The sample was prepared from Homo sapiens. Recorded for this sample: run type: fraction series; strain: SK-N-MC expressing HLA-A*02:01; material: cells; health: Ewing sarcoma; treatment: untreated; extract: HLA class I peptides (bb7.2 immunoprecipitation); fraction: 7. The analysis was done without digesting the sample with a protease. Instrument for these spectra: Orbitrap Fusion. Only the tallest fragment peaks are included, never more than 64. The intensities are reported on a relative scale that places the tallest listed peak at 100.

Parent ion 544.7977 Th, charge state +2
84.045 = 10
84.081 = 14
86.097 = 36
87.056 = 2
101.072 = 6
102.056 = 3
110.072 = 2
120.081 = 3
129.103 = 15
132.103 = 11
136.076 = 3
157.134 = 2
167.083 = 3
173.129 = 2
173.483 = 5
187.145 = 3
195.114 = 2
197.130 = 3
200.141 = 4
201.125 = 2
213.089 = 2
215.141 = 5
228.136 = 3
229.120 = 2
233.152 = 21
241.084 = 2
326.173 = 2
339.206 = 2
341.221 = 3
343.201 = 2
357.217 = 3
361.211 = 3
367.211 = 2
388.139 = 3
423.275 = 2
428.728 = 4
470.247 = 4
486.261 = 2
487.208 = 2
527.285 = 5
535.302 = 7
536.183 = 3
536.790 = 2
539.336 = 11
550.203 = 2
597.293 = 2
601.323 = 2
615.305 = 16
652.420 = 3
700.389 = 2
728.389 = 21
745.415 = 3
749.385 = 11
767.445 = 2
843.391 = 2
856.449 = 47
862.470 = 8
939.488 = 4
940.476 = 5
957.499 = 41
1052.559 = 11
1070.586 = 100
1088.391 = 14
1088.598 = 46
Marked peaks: imm(E-H2O) (84.045), imm(K-NH3) (84.081), imm(L/I) (86.097), imm(Q) (101.072), imm(E) (102.056), y1 (132.103), VE-CO internal (201.125), y2-H2O (215.141), VE internal (229.120), y2 (233.152), b3-H2O (339.206), y3-H2O (343.201), b3 (357.217), y3 (361.211), EEE internal (388.139), b7++ (428.728), b8-H2O++ (470.247), b4 (486.261), VEEE internal (487.208), b5-H2O (597.293), b5 (615.305), b6 (728.389), b7 (856.449), b8-H2O (939.488), b8-NH3 (940.476), b8 (957.499), precursor (1088.598)
Top hit: KVEEEIQTL
Confidence: 99%
Chemical formula: C47H81N11O18
Mass error: +4.4 ppm
Intensity explained: 56%
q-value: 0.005
Protein: Tumor protein D52 (TPD52, P55327)
Location: 85-93
Neutral mass: 1087.581 Da